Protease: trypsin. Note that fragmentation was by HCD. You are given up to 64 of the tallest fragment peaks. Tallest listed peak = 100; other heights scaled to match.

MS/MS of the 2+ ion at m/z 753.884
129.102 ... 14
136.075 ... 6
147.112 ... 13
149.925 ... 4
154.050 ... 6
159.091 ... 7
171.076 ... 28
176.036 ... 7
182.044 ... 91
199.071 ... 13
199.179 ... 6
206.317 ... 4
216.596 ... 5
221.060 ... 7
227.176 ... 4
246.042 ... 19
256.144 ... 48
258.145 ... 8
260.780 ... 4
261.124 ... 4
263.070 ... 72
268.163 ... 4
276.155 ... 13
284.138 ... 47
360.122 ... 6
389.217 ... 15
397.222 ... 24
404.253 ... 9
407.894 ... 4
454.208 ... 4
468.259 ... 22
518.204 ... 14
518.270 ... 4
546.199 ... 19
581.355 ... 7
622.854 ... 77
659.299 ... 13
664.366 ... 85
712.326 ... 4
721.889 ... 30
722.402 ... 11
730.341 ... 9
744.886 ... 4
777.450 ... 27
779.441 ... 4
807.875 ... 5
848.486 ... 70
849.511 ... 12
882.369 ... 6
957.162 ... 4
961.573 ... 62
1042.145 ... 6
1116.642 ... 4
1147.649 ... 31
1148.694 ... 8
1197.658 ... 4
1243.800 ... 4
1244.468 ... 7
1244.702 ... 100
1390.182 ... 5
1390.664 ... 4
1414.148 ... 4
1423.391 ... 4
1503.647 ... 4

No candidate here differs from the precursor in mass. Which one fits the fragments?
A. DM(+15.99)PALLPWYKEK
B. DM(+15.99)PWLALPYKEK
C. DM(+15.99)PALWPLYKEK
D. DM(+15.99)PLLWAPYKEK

Best fit: B
Count of matched b and y ions: 8 for A, 13 for B, 9 for C and 9 for D.

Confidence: 99%
Explained peaks: 129.102 y1-18, 136.075 imm(Y), 147.112 y1, 159.091 imm(W), 199.071 b2-64, 256.144 PW-28 internal, 258.145 y2-18, 261.124 PY internal, 263.070 b2, 276.155 y2, 284.138 PW internal, 360.122 b3, 389.217 PYK internal, 397.222 PWL internal, 404.253 y3, 468.259 PWLA internal, 518.204 a4, 546.199 b4, 622.854 y10^2+, 664.366 y5, 721.889 parent-64^2+, 744.886 parent-18^2+, 777.450 y6, 848.486 y7, 961.573 y8, 1147.649 y9, 1244.702 y10